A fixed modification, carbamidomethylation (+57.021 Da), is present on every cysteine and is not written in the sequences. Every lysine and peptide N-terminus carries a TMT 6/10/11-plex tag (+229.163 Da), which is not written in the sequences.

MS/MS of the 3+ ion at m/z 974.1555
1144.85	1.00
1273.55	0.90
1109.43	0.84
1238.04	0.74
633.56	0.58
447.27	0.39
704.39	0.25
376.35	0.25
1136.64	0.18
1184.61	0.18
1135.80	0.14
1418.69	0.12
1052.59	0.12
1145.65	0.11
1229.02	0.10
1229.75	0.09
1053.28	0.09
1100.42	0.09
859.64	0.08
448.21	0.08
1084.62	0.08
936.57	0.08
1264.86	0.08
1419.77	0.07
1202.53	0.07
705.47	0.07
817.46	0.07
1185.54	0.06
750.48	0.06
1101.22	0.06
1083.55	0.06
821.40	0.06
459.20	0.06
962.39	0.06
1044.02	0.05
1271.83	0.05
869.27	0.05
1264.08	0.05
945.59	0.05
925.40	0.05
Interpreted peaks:
m/z 376.35: y1
m/z 447.27: y2
m/z 633.56: y3
m/z 704.39: y4
m/z 817.46: y5
m/z 945.59: y6
m/z 1202.53: y8
m/z 869.27: y13(2+)
m/z 459.20: b3
m/z 750.48: b6
m/z 821.40: b7
m/z 936.57: b8
m/z 1083.55: b9
m/z 1184.61: b10
m/z 1271.83: b11
m/z 1418.69: b12
m/z 1052.59: b18(2+)
m/z 1109.43: b19(2+)
m/z 1144.85: b20(2+)
m/z 1238.04: b21(2+)
m/z 1273.55: b22(2+)
m/z 1135.80: b20-H2O(2+)
m/z 1264.08: b22-H2O(2+)
m/z 1229.02: b21-H2O(2+) or b21-NH3(2+)
m/z 448.21: y2 iso1
m/z 705.47: y4 iso1
m/z 1185.54: b10 iso1
m/z 1419.77: b12 iso1
Putative IDs:
1. ASASGFADFTSFGNEEQQLAWAK (firm)
Calculated monoisotopic mass: 2919.4445 Da; Precursor error: +0.1 ppm; Share of listed intensity explained: 86%; Bond coverage: 15 of 22; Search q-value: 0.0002; Organism: Homo sapiens; Observed mass: 2919.445 Da; Order taken from the database: A1-A3, S4-F6, G13-E15, E16-Q17

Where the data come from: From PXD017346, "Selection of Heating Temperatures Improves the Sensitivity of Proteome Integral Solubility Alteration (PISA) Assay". The sample was sourced from Homo sapiens. Sample conditions: material: cell line lysate. Digestion of the proteins employed trypsin. The measurements used Orbitrap Fusion as the mass spectrometer and CID for fragmentation. Fragments were measured at unit resolution, so match them within 0.5 m/z.